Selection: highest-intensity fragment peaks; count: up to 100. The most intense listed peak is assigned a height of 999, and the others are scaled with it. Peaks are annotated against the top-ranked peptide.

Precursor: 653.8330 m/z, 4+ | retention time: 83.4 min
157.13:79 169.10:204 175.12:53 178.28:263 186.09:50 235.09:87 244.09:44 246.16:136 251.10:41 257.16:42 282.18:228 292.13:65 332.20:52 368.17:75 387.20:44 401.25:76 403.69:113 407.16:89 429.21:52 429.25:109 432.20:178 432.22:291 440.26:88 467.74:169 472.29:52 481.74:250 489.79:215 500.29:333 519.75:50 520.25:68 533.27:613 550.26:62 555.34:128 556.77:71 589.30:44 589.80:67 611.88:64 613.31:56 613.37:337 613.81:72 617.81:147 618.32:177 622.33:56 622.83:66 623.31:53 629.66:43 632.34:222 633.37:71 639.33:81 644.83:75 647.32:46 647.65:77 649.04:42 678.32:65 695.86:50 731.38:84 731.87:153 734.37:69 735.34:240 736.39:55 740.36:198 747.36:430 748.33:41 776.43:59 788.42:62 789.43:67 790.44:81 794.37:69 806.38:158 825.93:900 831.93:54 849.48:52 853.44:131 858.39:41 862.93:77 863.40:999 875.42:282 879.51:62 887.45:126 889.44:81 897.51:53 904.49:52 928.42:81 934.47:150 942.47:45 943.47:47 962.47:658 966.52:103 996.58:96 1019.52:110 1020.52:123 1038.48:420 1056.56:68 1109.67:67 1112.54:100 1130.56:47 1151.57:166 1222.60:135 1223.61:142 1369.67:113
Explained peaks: 175.12 [y1], 246.16 [y2], 432.22 [y4], 533.27 [y5], 632.34 [y6], 747.36 [y7], 875.42 [y8], 1038.48 [y9], 519.75 [y9++], 1151.57 [y10], 1222.60 [y11], 1369.67 [y12], 825.93 [y15++], 550.26 [b4], 678.32 [b5], 735.34 [b6], 368.17 [b6++], 806.38 [b7], 403.69 [b7++], 863.40 [b8], 432.20 [b8++], 962.47 [b9], 481.74 [b9++], 1130.56 [b11], 622.33 [b12++], 695.86 [b13++], 731.38 [b14++], 858.39 [y8-NH3], 429.21 [y8-H2O++], 556.77 [b11-H2O++], 613.31 [b12-H2O++], 613.81 [b12-NH3++], 934.47 [a9], 169.10 [internal PA], 186.09 [internal QG], 244.09 [internal QD], 282.18 [internal PAL], 292.13 [internal YQ], 332.20 [internal ALF], 407.16 [internal YQD], 429.25 [internal PALF], 500.29 [internal PALFA], 613.37 [internal PALFAI], 622.83 [b12++ 13C], 1223.61 [y11 13C]
Sequence: RTYEQGAGVPALFAIYQDVTGEAR
Confidence: confident
Could also be: none found
Modified residues: none
Formula: C116H178N32O37
Error: -0.1 ppm
Share of listed intensity explained: 66%
Bonds covered: 18 of 23
From protein: Ketol-acid reductoisomerase (NADP(+)) (ilvC, P37253)
Position in protein: 138-161
Taxon: Bacillus subtilis

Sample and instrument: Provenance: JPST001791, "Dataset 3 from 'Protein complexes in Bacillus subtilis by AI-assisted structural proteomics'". This one is from Bacillus subtilis subsp. subtilis str. 168. Cleavage enzyme: trypsin. Spectrometer: Orbitrap Fusion Lumos.